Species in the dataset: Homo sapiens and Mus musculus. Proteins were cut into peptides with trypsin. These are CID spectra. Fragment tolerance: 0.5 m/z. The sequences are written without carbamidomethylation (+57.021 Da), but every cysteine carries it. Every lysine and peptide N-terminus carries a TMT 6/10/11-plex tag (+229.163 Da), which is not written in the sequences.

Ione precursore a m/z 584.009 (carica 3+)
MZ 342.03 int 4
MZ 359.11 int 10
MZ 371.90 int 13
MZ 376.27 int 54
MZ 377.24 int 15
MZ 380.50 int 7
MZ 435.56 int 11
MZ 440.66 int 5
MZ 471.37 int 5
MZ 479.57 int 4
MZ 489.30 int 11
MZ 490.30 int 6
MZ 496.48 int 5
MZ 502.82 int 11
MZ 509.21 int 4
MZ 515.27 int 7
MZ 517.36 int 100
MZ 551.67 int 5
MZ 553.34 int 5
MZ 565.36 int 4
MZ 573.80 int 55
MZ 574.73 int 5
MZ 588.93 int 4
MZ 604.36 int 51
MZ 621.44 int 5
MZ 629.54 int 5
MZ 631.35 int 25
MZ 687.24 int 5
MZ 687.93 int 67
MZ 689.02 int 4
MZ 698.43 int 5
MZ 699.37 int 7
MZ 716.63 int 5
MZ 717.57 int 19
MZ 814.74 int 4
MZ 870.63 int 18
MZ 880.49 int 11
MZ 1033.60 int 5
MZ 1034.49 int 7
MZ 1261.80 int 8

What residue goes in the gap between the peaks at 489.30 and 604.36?
The gap comes to 115.06. The residue that fits is aspartate (D), residue mass 115.03.

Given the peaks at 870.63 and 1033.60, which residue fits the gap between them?
The difference is 162.97, which corresponds to tyrosine (Y), residue mass 163.06.

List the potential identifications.
#1 EGVNIQYLDLK	0.99

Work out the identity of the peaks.
y1 at 376.27, y2 at 489.30, y3 at 604.36, y4 at 717.57, y5 at 880.49, y5^2+ at 440.66, b1 at 359.11, b3 at 515.27, b5^2+ at 371.90, b6 at 870.63, b6^2+ at 435.56, b7 at 1033.60, b7^2+ at 517.36, b8^2+ at 573.80, b9 at 1261.80, b9^2+ at 631.35, b10^2+ at 687.93, y2-18 at 471.37, y4-18 at 699.37, y1 isotope at 377.24

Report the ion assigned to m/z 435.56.
mz=435.56; ion=b6^2+; description=the first 6 residues (EGVNIQ), charge 2+